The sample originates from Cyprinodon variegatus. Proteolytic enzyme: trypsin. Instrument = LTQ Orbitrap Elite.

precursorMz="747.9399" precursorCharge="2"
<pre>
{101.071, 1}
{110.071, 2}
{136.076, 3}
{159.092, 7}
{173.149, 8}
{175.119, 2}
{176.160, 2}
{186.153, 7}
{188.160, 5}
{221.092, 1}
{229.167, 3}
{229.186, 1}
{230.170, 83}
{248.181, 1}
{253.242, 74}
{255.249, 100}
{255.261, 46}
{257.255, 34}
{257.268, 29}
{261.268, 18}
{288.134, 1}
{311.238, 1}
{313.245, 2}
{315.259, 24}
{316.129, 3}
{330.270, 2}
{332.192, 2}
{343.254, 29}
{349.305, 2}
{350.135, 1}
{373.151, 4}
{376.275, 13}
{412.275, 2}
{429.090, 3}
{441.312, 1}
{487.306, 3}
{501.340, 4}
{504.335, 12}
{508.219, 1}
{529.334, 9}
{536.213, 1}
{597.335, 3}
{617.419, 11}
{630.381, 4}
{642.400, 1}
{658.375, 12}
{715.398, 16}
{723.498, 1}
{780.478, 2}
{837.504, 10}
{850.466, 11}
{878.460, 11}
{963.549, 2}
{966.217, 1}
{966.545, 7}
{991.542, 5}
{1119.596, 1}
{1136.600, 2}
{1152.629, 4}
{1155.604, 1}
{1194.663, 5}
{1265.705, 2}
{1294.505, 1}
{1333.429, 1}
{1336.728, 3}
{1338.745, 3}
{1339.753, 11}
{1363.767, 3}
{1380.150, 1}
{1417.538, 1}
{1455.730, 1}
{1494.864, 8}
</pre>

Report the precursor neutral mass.
A neutral mass of 1493.865 Da follows from (m/z − 1.00728) × 2.

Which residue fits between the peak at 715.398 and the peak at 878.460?
A gap of 163.062 fits tyrosine (Y), residue mass 163.063.

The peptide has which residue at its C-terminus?
K, that is, lysine.

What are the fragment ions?
  376.28 y1 +K(tmt)
  504.34 y2 +Q
  617.42 y3 +L
  780.48 y4 +Y
  837.50 y5 +G
  966.55 y6 +E
  1152.63 y7 +W
  343.25 b1 +(tmt)-L
  529.33 b2 +W
  658.38 b3 +E
  715.40 b4 +G
  878.46 b5 +Y
  991.54 b6 +L
  1119.60 b7 +Q
  487.31 y2-NH3
  315.26 a1
  501.34 a2
  630.38 a3
  850.47 a5
  963.55 a6
  1494.86 precursor
  350.14 EGY internal
  373.15 WEG internal
  536.21 WEGY internal
  101.07 imm(Q)
  136.08 imm(Y)
  159.09 imm(W)
  230.17 whole tag

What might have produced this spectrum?
(tmt)-LWEGYLQK(tmt) (confidence 99%)

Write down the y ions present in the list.
y1, y2, y3, y4, y5, y6 and y7.